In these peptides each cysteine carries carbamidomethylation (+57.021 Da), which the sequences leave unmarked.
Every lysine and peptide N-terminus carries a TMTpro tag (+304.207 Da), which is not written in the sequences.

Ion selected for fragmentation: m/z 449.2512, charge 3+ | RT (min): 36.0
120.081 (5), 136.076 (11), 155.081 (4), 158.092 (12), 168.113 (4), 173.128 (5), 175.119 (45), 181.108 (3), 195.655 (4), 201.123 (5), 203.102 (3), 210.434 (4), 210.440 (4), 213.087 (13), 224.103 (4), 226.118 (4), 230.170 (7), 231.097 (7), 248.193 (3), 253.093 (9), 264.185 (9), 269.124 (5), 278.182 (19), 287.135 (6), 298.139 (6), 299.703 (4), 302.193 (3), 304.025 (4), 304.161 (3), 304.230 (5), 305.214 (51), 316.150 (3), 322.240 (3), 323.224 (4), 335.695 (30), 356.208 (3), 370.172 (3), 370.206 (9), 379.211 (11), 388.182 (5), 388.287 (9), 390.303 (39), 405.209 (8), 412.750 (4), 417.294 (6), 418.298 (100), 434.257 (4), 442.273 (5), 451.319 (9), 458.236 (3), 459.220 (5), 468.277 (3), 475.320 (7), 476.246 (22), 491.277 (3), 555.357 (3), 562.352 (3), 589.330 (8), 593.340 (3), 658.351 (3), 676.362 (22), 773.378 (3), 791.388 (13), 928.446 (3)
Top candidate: LHDSLATER (99%)
Monoisotopic mass: 1344.7322 Da; Cleavages seen: 8 of 8; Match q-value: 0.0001; Organism: Rattus norvegicus
Annotated peaks: 158.092 y(1)-17; 173.128 int. SL-28; 175.119 y(1); 201.123 int. SL; 203.102 int. TE-28; 213.087 int. TE-18; 231.097 int. TE; 253.093 int. HD; 278.182 b(2)^2+; 287.135 y(2)-17; 298.139 int. DSL-18; 304.161 y(2); 305.214 intact tag; 316.150 int. DSL; 335.695 b(3)^2+; 370.206 b(4)-18^2+; 379.211 b(4)^2+; 388.182 y(3)-17; 390.303 a(1); 405.209 y(3); 418.298 b(1); 458.236 y(4)-18; 459.220 y(4)-17; 476.246 y(4); 555.357 b(2); 589.330 y(5); 658.351 y(6)-18; 676.362 y(6); 773.378 y(7)-18; 791.388 y(7); 928.446 y(8)

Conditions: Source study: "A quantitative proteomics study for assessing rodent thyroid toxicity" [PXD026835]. In terms of species, the sample is from Rattus norvegicus. Conditions of this sample: strain: Wistar (RjHan:WI), male; material: liver; fraction: 2. The peptides result from digestion with trypsin. MS/MS on Q Exactive HF, fragmentation by HCD.